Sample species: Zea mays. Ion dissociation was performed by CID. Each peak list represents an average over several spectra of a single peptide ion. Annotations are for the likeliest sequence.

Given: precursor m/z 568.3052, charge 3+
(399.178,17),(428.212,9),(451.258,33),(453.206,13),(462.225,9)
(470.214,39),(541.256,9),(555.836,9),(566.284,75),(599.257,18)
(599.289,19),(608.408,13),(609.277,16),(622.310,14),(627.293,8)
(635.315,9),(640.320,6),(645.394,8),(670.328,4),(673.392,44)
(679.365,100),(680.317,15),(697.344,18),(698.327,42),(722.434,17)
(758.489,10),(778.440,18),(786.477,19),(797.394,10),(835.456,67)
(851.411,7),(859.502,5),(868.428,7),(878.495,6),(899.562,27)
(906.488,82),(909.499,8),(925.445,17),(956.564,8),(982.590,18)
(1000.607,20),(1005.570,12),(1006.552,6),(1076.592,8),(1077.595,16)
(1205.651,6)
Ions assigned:
451.258: y3
566.284: y4
679.365: y5
778.440: y6
835.456: y7
906.488: y8
1005.570: y9
1076.592: y10
1205.651: y11
627.293: b6
698.327: b7
797.394: b8
868.428: b9
925.445: b10
609.277: b6-H2O
680.317: b7-H2O
599.289: a6
670.328: a7
399.178: int. PTAE
470.214: int. PTAEA
Rank 1: EVPTAEAVAGVLDYIR [99%]
Chemical formula: C76H123N19O25
Explained intensity: 63%
Backbone bonds with an ion: 9 of 15